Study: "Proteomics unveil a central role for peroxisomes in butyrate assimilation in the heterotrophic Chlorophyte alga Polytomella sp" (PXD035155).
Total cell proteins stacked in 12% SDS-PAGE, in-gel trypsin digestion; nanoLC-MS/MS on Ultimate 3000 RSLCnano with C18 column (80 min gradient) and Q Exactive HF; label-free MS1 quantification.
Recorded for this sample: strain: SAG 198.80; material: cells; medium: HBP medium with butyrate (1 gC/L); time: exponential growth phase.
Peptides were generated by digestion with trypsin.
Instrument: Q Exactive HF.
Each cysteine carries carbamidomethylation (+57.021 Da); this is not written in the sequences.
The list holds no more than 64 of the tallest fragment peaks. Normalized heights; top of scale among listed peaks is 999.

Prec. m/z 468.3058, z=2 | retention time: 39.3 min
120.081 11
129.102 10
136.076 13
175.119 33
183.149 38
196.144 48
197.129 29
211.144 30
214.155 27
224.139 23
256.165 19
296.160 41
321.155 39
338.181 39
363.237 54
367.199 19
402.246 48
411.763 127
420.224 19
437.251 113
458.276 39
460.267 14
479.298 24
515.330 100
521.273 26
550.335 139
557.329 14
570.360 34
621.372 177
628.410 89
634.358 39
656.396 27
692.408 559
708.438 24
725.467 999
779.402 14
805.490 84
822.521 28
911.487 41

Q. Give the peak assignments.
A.
- y1 +R, 175.119
- y4 +GLG, 402.246
- y5 +L, 515.330
- y6 +L, 628.410
- y7 +P, 725.467
- y7(2+), 363.237
- y8 +P, 822.521
- y8(2+), 411.763
- b2 +LP, 211.144
- y7-NH3, 708.438
- y8-NH3, 805.490
- a2, 183.149

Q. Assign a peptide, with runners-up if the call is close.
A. LPPLLGLGR (99%)

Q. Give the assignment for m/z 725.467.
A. m/z 725.467 is due to y7, that is, the last 7 residues (PLLGLGR), charge 1+.

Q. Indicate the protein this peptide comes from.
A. Uncharacterized protein (PPAR00522_LOCUS19478, A0A7S0VFV0, Polytomella parva), residues 316 to 324.